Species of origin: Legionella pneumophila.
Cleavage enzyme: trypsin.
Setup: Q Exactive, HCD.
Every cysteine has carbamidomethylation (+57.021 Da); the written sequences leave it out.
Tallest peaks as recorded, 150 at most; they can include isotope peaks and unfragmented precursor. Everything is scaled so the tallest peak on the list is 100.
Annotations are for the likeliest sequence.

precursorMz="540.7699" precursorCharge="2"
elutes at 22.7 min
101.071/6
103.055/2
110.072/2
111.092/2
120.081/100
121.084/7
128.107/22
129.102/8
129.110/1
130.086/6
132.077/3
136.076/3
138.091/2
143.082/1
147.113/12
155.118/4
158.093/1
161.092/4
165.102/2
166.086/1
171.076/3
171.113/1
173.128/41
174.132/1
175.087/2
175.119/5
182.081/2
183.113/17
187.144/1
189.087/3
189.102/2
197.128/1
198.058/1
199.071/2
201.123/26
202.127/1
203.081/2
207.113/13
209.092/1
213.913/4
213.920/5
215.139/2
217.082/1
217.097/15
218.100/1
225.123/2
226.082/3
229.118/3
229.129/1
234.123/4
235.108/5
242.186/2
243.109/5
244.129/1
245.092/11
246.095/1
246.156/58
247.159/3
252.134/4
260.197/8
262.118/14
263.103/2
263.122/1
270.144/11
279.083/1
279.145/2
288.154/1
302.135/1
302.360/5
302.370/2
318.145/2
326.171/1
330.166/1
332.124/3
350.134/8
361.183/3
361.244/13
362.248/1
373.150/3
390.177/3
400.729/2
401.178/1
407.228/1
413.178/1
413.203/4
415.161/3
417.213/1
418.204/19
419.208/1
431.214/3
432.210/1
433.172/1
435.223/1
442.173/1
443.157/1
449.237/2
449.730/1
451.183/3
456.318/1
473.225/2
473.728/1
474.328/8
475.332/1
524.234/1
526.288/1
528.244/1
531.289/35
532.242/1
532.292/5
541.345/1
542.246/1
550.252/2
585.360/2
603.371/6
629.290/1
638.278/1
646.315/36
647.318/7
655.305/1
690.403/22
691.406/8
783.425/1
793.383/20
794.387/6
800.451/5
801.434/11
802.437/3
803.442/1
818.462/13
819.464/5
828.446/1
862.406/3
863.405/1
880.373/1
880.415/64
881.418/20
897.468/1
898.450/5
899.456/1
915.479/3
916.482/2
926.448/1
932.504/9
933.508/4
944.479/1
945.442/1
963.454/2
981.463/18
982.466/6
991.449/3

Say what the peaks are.
y1 +R (175.12), y2 +A (246.16), y3 +D (361.18), y4 +G (418.20), y5 +I (531.29), y6 +D (646.32), y7 +F (793.38), y8 +S (880.42), y9 +T (981.46), b2 +VT (201.12), b3 +S (288.15), b4 +F (435.22), b5 +D (550.25), y1-NH3 (158.09), y2-NH3 (229.13), y4-NH3 (401.18), y6-NH3 (629.29), y8-H2O (862.41), y9-H2O (963.45), b2-H2O (183.11), b3-H2O (270.14), b4-H2O (417.21), b5-H2O (532.24), a2 (173.13), a4 (407.23), internal-TS-CO (161.09), internal-TS-H2O (171.08), internal-IG (171.11), internal-TS (189.09), internal-SF-CO (207.11), internal-SF-H2O (217.10), internal-DI (229.12), internal-SF (235.11), internal-FD (263.10), internal-SFD-H2O (332.12), internal-SFD (350.13), internal-TSFD (451.18), F immonium (120.08), F immonium 13C (121.08), a2 13C (174.13), b2 13C (202.13), internal-SF-H2O 13C (218.10), y2 13C (247.16), y4 13C (419.21), y5 13C (532.29), y6 13C (647.32), y7 13C (794.39), y8-H2O 13C (863.41), y8 13C (881.42), y9 13C (982.47)

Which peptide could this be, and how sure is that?
- VTSFDIGDAR 0.99
Likely interfering peptide: FNQSELTLK, 2+, precursor 540.29. Ions: y1 (147.11), y2 (260.20), b2 (262.12), y3 (361.24), b3 (390.18), y4 (474.33), y5 (603.37), y6 (690.40), y7 (818.46), y8 (932.50)